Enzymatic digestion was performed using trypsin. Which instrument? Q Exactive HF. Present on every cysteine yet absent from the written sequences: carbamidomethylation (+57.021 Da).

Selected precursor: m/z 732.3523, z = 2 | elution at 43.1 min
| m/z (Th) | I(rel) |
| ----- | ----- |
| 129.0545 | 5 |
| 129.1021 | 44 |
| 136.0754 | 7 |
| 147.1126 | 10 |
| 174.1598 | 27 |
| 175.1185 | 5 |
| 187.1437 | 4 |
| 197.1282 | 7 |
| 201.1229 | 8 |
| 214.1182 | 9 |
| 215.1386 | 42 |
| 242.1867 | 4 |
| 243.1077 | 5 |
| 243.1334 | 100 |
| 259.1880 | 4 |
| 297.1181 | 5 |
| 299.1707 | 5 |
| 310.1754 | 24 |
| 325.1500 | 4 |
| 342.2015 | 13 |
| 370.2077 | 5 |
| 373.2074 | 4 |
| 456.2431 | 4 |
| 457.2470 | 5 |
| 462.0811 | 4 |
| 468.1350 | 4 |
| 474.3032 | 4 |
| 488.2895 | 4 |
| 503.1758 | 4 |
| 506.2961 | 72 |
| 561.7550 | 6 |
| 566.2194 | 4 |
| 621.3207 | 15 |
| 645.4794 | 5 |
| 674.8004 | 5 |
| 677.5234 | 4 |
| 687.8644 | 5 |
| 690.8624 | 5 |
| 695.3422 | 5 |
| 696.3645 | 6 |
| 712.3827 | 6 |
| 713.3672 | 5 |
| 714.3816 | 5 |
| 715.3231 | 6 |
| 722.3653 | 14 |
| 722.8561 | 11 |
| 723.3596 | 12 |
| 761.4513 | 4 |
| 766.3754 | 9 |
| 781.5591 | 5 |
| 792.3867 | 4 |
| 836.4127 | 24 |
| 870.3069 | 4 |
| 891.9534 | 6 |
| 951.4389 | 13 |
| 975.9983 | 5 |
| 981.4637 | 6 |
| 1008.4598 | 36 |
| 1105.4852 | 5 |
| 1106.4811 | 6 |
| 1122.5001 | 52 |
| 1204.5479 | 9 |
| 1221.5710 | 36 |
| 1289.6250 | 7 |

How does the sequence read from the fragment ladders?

For precursor m/z 732.3523 and charge 2+: neutral mass 1462.690 Da.

From a start of water plus a proton (19.018), the y ions read from the C-terminal end:
y1 147.1126: +128.0948 = K
y2 310.1754: +163.0628 = Y
y4 506.2961: +196.1207 = a gap that could be P + V
y5 621.3207: +115.0246 = D
y6 722.3653: +101.0446 = T
y7 836.4127: +114.0474 = N
y8 951.4389: +115.0262 = D
y9 1008.4598: +57.0209 = G
y10 1122.5001: +114.0403 = N
y11 1221.5710: +99.0709 = V
End of the y ladder to MH+: 242.13 = a gap that could be E + L/I, or K + N

Series: b; read from: N-terminus; start: a proton (1.007):
b2 243.1334: +242.1261 = a gap that could be E + L/I, or K + N
b3 342.2015: +99.0681 = V
b4 456.2431: +114.0416 = N

Reading, N- to C-terminus: {242.1261}VNGDNTD{196.1207}YK (unresolved stretches are given as masses).

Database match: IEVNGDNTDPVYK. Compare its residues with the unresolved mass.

Gap 242.1261 -> IE (242.127)
Gap 196.1207 -> PV (196.121)
Calculated mass 1462.694 Da; observed 1462.690 Da.

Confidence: confident
Peaks accounted for:
129.10	y1-H2O+
136.08	Y immonium
147.11	y1+
197.13	int. PV
214.12	int. VN
215.14	a2+
243.13	b2+
310.18	y2+
342.20	b3+
456.24	b4+
506.30	y4+
561.76	y10++
621.32	y5+
722.37	y6+
836.41	y7+
951.44	y8+
1008.46	y9+
1105.49	y10-NH3+
1106.48	y10-NH3+ 13C
1122.50	y10+
1204.55	y11-NH3+
1221.57	y11+